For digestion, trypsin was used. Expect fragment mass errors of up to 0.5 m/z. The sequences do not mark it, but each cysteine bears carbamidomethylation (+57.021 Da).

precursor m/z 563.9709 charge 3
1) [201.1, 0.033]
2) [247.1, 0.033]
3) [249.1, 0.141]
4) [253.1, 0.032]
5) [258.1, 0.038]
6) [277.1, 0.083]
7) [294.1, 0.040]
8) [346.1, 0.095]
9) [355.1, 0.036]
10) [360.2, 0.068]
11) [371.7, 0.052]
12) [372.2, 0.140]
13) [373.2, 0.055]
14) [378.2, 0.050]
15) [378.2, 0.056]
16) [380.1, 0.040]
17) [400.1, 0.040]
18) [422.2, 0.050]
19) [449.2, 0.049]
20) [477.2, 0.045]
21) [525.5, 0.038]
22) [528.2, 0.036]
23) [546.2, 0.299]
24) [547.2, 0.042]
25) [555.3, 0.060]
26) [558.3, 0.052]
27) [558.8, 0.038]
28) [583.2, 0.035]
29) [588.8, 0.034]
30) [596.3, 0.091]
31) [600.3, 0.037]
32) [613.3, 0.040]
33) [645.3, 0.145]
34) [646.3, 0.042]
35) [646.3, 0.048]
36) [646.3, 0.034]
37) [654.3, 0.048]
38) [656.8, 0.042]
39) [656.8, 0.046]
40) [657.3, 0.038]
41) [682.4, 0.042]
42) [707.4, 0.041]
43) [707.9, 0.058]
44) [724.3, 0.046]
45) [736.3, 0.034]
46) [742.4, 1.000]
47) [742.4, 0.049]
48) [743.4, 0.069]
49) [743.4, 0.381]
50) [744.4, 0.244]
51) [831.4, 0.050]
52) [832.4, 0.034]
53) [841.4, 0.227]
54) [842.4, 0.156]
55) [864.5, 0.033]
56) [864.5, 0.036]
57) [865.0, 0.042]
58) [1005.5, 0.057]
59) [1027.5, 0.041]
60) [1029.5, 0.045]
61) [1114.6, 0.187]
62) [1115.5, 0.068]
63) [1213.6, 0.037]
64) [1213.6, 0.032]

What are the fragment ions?
294.1	y2
546.2	y4
645.3	y5
742.4	y6
371.7	y6^2
841.4	y7
1114.6	y9
1213.6	y10
656.8	y11^2
707.4	y12^2
277.1	b2
378.2	b3
477.2	b4
528.2	y4-18
724.3	y6-18
360.2	b3-18
831.4	b7-18
249.1	a2
547.2	y4 M+1
646.3	y5 M+1
832.4	b7-18 M+1
842.4	y7 M+1
1115.5	y9 M+1

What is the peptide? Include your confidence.
1. LYTVVSWVPVHDFK (99%)